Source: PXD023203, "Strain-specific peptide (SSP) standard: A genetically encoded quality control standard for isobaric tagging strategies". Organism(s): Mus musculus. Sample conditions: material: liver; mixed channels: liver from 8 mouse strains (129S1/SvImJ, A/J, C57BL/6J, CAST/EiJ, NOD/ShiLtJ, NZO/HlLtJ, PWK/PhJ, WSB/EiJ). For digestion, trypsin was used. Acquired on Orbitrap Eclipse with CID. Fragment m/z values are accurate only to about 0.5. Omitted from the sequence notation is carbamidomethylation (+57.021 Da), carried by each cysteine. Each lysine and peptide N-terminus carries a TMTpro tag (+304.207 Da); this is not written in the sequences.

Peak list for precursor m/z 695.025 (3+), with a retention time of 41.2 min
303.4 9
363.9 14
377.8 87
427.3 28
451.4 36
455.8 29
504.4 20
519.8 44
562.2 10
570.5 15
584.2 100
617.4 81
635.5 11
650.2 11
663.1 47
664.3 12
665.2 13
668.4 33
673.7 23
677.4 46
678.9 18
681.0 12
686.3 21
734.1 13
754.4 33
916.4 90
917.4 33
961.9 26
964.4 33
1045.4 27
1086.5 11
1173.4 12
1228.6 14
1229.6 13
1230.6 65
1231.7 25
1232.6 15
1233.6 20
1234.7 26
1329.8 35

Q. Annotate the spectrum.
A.
562.2: y4
916.4: y7 +PEQ
1045.4: y8 +E
1173.4: y9 +Q
1230.6: y10 +G
1329.8: y11 +V
665.2: y11²⁺
734.1: y12²⁺ +H
504.4: b2 +QA
617.4: b3 +I
754.4: b4 +H
377.8: b4²⁺
427.3: b5²⁺ +V
455.8: b6²⁺ +G
519.8: b7²⁺ +Q
584.2: b8²⁺ +E
917.4: y7 13C
1231.7: y10 13C

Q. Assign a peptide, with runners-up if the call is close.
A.
1. QAIHVGQEPEQWNSR [0.99]

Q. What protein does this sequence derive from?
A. Cystathionine gamma-lyase (Cth, Q8VCN5), residues 20 to 34.

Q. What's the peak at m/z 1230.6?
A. The annotation at m/z 1230.6 is y10, which stands for the last 10 residues (GQEPEQWNSR), charge 1+.

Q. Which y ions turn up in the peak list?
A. y4, y7, y8, y9, y10, y11 and y12.